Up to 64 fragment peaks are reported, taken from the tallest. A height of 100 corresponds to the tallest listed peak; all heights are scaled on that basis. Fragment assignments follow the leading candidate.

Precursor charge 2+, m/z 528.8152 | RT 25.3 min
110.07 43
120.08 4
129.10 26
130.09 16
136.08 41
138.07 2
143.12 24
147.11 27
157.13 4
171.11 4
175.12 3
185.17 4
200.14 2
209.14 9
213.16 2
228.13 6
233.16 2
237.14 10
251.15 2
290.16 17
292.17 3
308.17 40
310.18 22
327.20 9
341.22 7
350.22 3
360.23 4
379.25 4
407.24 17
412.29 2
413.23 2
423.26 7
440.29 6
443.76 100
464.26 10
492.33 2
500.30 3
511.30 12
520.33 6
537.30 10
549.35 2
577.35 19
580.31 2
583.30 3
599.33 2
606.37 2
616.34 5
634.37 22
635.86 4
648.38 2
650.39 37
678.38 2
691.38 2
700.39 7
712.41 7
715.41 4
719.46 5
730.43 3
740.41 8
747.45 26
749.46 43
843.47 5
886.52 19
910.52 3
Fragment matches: imm(H) = 110.07, y1-H2O = 129.10, y1-NH3 = 130.09, imm(Y) = 136.08, a2 = 143.12, y1 = 147.11, b2 = 171.11, internal-VI-CO = 185.17, internal-IN-CO = 200.14, internal-HV-CO = 209.14, internal-VI = 213.16, internal-IN = 228.13, internal-HV = 237.14, internal-IH = 251.15, b3-H2O = 290.16, y2-H2O = 292.17, b3 = 308.17, y2 = 310.18, internal-VIN = 327.20, internal-INL = 341.22, internal-IHV = 350.22, a4 = 379.25, b4 = 407.24, y3 = 423.26, internal-VINL = 440.29, y7 2+ = 443.76, internal-HVIN = 464.26, a5 = 492.33, y8 2+ = 500.30, b5 = 520.33, y4 = 537.30, a6 = 606.37, b6 = 634.37, y5 = 650.39, a7 = 719.46, b7-NH3 = 730.43, b7 = 747.45, y6 = 749.46, y7 = 886.52, b8 = 910.52
Leading candidate: GIHVINLYK
Est. probability: 0.99
Also possible: nothing close
Modified residues: none
Theoretical neutral mass: 1055.6128 Da
Cleavages seen: 8 of 8
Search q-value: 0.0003
Source protein: Small ribosomal subunit protein uS2 (rpsB, F0RC28)
Protein's organism: Cellulophaga lytica
Cleavage: one end was not made by the enzyme
Residues whose order the peaks leave open: none

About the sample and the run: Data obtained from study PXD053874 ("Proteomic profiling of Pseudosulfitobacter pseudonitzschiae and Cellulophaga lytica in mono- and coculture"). The study's record names Cellulophaga lytica and Pseudosulfitobacter pseudonitzschiae. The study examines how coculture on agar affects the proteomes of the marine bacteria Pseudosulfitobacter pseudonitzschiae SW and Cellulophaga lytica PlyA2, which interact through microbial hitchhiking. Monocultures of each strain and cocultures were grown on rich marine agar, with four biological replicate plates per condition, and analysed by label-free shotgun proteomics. Experimental condition: material: cells from agar colonies; medium: RMAR agar (1.2% agar). The peptides come from proteins digested with trypsin. Instrument: Orbitrap Exploris 480 (fragmentation by HCD).